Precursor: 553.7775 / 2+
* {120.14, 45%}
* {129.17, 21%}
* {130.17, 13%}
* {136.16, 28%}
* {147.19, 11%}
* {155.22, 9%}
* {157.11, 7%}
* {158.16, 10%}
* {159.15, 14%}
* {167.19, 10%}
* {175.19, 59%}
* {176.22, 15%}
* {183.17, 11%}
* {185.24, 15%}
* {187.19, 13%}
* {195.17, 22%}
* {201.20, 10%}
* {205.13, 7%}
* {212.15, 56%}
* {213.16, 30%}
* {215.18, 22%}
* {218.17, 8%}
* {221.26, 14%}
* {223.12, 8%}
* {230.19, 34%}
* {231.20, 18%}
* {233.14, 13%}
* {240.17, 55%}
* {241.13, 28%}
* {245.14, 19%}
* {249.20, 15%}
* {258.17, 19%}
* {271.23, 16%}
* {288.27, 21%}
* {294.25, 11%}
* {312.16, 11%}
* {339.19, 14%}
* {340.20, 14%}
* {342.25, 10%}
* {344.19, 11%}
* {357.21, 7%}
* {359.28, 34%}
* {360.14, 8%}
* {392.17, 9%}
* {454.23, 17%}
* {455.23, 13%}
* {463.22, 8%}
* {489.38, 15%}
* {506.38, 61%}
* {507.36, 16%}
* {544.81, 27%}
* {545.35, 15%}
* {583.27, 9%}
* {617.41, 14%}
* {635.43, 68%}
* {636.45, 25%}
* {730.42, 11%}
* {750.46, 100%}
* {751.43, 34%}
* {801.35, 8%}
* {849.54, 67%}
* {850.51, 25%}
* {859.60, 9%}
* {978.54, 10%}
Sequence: QEVDEFALR (confidence 99%)
Mods: none
Theoretical neutral mass: 1105.5404 Da
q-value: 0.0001
Protein: 3-ketoacyl-CoA thiolase, mitochondrial (408291, A0A7M7R2I6)
Residues: 179-187
Organism: Apis mellifera
Residues whose order the peaks leave open: none
Marked peaks: 120.14 imm(F) | 157.11 y1-H2O | 158.16 y1-NH3 | 175.19 y1 | 230.19 a2 | 240.17 b2-H2O | 258.17 b2 | 271.23 y2-NH3 | 288.27 y2 | 339.19 b3-H2O | 342.25 y3-NH3 | 357.21 b3 | 359.28 y3 | 360.14 y3 13C | 454.23 b4-H2O | 489.38 y4-NH3 | 506.38 y4 | 507.36 y4 13C | 544.81 precursor-H2O 2+ | 583.27 b5-H2O | 617.41 y5-H2O | 635.43 y5 | 636.45 y5 13C | 730.42 b6-H2O | 750.46 y6 | 751.43 y6 13C | 801.35 b7-H2O | 849.54 y7 | 850.51 y7 13C | 978.54 y8

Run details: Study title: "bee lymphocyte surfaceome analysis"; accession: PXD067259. Source organism: Apis mellifera. Sample conditions: material: hemocytes; extract: cell-surface tryptic shaving peptides. Digestion: trypsin. The fragmentation method was HCD, and the measurements were made on Orbitrap Exploris 240. The fragment scans are low resolution (about ±0.5 m/z).